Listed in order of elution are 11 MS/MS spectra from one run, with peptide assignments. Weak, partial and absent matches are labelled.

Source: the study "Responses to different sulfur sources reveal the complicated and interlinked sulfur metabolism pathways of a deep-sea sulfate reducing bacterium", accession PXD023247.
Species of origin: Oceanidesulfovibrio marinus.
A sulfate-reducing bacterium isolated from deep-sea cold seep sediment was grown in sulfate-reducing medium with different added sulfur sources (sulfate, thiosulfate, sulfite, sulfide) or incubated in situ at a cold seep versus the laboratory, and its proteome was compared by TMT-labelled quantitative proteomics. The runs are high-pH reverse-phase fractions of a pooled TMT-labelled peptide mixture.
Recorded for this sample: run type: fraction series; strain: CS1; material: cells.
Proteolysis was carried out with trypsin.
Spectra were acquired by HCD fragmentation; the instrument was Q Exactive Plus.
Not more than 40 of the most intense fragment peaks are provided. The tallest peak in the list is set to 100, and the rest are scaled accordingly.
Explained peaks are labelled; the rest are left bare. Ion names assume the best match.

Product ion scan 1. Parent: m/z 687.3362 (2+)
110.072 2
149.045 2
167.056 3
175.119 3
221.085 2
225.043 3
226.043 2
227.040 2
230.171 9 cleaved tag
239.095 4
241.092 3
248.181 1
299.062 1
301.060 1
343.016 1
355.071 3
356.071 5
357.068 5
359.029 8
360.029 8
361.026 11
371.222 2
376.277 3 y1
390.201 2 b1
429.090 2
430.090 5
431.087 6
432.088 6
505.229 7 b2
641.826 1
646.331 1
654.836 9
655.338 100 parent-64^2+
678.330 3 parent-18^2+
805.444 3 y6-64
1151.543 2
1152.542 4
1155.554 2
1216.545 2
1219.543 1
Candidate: [+229.1629]-C[+57.0215]DGM[+15.9949]ASMK[+229.1629]
Confidence: low
Next best: [+229.1629]-C[+57.0215]DGMASM[+15.9949]K[+229.1629], very low
The fragments leave the site open.

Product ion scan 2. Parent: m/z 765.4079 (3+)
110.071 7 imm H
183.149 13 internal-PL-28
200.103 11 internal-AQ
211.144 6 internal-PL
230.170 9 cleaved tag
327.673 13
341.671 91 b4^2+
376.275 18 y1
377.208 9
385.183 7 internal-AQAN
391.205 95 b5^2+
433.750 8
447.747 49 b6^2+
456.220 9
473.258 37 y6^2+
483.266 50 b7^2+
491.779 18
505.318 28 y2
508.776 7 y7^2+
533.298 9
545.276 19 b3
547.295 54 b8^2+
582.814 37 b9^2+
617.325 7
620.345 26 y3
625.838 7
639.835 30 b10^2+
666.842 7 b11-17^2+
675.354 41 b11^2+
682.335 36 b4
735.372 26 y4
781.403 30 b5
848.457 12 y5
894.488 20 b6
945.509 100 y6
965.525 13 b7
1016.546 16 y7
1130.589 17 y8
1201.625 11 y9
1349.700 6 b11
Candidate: [+229.1629]-EADHVIAQANAPLDDEK[+229.1629]
Confidence: very high
PTMs: a TMT 6/10/11-plex tag on the N-terminus and a TMT 6/10/11-plex tag on K17 | Theoretical neutral mass: 2293.1956 Da

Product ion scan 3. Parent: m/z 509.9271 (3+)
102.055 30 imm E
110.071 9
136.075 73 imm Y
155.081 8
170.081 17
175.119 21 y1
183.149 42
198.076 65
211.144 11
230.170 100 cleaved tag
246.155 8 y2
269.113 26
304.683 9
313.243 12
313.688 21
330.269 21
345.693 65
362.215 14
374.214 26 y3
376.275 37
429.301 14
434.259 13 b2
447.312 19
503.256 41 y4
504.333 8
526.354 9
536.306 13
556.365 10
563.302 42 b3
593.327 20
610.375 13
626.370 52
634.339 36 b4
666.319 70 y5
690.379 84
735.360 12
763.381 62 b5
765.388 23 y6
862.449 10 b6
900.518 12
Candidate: [+229.1629]-GFEAEVYEQAR
Confidence: very high
PTMs: a TMT 6/10/11-plex tag on the N-terminus | Theoretical neutral mass: 1526.7568 Da

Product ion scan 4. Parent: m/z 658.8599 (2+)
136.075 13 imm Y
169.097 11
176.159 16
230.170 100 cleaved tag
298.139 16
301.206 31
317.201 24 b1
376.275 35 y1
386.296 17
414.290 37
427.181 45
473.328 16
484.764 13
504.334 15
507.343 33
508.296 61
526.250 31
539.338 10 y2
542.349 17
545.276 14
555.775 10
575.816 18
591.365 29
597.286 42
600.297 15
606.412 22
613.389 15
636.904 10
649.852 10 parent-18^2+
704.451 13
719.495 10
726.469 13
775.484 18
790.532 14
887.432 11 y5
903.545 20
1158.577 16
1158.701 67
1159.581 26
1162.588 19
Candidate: [+229.1629]-SLGC[+57.0215]MYK[+229.1629]
Confidence: high
PTMs: a TMT 6/10/11-plex tag on the N-terminus, carbamidomethylation on C4 and a TMT 6/10/11-plex tag on K7 | Theoretical neutral mass: 1315.7034 Da

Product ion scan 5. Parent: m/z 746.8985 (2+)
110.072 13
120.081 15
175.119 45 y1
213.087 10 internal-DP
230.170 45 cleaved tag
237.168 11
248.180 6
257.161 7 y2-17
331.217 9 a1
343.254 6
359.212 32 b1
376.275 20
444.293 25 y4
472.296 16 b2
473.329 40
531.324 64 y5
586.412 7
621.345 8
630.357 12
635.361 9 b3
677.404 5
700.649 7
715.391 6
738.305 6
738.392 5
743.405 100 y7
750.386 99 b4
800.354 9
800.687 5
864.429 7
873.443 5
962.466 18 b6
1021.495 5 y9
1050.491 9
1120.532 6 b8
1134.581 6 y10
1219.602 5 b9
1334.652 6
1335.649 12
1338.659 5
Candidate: [+229.1629]-ELYDPDSAVVR
Confidence: very high
PTMs: a TMT 6/10/11-plex tag on the N-terminus | Theoretical neutral mass: 1491.7772 Da

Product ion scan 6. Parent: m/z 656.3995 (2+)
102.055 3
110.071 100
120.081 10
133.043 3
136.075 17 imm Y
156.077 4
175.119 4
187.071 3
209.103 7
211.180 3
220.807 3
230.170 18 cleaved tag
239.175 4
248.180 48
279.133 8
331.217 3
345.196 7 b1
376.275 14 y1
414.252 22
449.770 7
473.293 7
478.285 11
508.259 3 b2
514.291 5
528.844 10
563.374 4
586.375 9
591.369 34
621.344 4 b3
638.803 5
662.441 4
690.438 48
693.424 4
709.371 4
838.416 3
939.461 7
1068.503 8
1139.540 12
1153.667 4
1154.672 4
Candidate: [+229.1629]-DYITTIK[+229.1629]
Confidence: high
PTMs: a TMT 6/10/11-plex tag on the N-terminus and a TMT 6/10/11-plex tag on K7 | Theoretical neutral mass: 1310.7851 Da

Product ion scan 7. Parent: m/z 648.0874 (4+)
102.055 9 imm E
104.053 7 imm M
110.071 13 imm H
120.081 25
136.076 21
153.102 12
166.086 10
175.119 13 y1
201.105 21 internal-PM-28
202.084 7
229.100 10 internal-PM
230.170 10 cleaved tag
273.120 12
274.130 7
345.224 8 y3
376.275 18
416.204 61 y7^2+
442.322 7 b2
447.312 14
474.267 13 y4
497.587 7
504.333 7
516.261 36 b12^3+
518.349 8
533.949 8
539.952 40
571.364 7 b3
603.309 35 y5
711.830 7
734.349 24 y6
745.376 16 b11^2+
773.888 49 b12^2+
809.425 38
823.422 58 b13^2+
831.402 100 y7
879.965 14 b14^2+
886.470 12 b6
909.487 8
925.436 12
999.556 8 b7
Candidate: [+229.1629]-VLEEGEIHTHDGVIPMEEVAR
Confidence: very high
PTMs: a TMT 6/10/11-plex tag on the N-terminus | Theoretical neutral mass: 2588.3107 Da

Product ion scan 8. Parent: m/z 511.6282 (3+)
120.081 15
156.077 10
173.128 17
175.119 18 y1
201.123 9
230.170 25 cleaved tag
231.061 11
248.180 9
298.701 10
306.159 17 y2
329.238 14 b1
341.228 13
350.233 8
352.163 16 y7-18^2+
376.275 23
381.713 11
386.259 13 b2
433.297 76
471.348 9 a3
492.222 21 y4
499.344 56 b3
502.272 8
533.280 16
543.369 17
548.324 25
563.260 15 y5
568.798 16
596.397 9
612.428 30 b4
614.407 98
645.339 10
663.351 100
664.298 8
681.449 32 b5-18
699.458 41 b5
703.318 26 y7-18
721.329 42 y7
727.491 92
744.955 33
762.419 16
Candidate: [+229.1629]-VGLISIGTAGEMR
Confidence: very high
PTMs: a TMT 6/10/11-plex tag on the N-terminus | Theoretical neutral mass: 1531.8595 Da

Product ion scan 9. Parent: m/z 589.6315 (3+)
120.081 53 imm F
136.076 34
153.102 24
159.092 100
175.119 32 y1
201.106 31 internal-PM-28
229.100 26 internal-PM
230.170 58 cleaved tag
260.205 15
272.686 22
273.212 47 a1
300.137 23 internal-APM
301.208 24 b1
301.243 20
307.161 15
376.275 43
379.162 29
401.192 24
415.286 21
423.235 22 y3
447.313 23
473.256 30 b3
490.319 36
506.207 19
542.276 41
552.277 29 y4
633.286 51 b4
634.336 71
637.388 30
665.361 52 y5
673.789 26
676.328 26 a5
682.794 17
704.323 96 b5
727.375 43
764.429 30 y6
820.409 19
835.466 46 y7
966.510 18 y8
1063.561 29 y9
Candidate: [+229.1629]-AGDC[+57.0215]APMAVIEFTR
Confidence: very high
PTMs: a TMT 6/10/11-plex tag on the N-terminus and carbamidomethylation on C4 | Theoretical neutral mass: 1765.8694 Da

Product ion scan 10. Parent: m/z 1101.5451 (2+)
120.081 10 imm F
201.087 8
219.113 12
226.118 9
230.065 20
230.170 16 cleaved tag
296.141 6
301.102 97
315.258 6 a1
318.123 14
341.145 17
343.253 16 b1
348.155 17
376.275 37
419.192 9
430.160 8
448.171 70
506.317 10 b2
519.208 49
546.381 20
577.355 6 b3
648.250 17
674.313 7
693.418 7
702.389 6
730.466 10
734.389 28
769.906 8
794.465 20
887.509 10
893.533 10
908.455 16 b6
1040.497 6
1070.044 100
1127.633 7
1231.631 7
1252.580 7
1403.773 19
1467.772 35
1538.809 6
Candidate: [+229.1629]-LYASEDM[+15.9949]PDGFVIMGVGR
Confidence: low
Next best: [+229.1629]-LYASEDMPDGFVIM[+15.9949]GVGR, very low
The fragments leave the site open.

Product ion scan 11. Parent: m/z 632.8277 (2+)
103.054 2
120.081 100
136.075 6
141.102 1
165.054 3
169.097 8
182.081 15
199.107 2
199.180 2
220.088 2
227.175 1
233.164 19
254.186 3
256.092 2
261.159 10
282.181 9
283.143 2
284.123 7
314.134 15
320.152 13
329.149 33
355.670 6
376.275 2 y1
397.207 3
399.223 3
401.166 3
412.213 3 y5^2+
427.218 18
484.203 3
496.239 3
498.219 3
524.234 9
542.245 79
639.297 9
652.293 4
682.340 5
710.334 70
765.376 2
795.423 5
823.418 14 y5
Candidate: [+42.0106]-VNVSDNAM[+15.9949]K[+229.1629]
Confidence: high
PTMs: acetylation on the N-terminus, oxidation on M8 and a TMT 6/10/11-plex tag on K9 | Theoretical neutral mass: 1263.6332 Da